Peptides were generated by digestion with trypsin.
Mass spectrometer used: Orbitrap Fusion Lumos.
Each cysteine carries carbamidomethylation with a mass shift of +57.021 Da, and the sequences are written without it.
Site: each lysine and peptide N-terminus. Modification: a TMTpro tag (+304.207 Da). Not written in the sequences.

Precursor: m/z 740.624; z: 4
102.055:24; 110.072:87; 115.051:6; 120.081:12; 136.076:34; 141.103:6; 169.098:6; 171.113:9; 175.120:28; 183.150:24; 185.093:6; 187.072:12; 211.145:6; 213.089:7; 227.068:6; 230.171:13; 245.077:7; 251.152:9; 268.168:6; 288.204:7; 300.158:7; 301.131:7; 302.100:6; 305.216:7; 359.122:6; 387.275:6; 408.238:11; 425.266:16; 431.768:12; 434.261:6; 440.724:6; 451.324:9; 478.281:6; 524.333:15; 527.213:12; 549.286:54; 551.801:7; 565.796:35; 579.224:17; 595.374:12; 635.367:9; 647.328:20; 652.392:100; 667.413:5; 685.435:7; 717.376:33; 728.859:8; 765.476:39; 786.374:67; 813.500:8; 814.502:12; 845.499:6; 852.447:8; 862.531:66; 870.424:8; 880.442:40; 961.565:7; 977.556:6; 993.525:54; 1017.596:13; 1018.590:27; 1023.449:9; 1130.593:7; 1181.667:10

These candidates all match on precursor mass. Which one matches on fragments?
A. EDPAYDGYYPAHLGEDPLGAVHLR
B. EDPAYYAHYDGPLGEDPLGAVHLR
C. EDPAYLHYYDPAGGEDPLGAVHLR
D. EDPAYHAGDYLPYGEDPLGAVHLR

Answer C: EDPAYLHYYDPAGGEDPLGAVHLR. The number of matched b and y ions is 14 for A, 14 for B, 21 for C and 14 for D.

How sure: very strong
Ion assignments: y6 = 652.392 | immonium H = 110.072 | b10(2+) = 786.374 | y8 = 862.531 | b2 = 549.286 | b6 = 993.525 | b5 = 880.442 | y7 = 765.476 | b7(2+) = 565.796 | immonium Y = 136.076 | b4 = 717.376 | y1 = 175.120 | int. PL-CO = 183.150 | immonium E = 102.055 | b8(2+) = 647.328 | int. HYYD = 579.224 | y3 = 425.266 | y4 = 524.333 | int. PAGGED = 527.213 | y5 = 595.374 | y8(2+) = 431.768 | int. GE = 187.072 | y3-NH3 = 408.238 | int. LG = 171.113 | int. LH = 251.152 | y6-NH3 = 635.367 | b9(2+) = 728.859 | a5 = 852.447 | b12(2+) = 870.424 | b7 = 1130.593 | int. DP = 213.089 | y2 = 288.204 | tag ion = 305.216 | int. ED = 245.077 | int. HY = 301.131 | y8-NH3 = 845.499 | int. ED-H2O = 227.068 | int. GG = 115.051 | int. PA-CO = 141.103 | int. PL = 211.145 | int. DP-CO = 185.093 | int. GGED = 359.122 | y9 = 977.556 | int. PLG = 268.168 | int. PA = 169.098 | b1 = 434.261 | int. GED = 302.100